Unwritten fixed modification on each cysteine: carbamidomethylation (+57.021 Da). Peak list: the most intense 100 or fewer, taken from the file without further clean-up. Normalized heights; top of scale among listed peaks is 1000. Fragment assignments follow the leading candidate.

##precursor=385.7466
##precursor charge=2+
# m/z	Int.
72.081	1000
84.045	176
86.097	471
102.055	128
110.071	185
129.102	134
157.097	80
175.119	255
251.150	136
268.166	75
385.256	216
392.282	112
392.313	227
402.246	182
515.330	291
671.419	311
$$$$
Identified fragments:
* 175.12 = y1
* 402.25 = y3
* 515.33 = y4
* 671.42 = y6
* 157.10 = b2
* 129.10 = a2
* 72.08 = V immonium
* 86.10 = L/I immonium
Peptide: VGVLLNR
Certainty: high, 99%
Mods: none; Formula: C34H63N11O9; Precursor mass error: -3.1 ppm; Intensity explained: 68%; Cleavages seen: 5 of 6; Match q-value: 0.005; Termini: one end was not made by the enzyme

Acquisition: Species of origin: Rattus norvegicus. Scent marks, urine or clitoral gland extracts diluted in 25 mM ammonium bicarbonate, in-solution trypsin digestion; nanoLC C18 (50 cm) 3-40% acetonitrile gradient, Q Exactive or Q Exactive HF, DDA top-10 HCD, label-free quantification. The sample: method: nanoLC-MS/MS, data-dependent acquisition, label-free. Enzymatic digestion was performed using trypsin.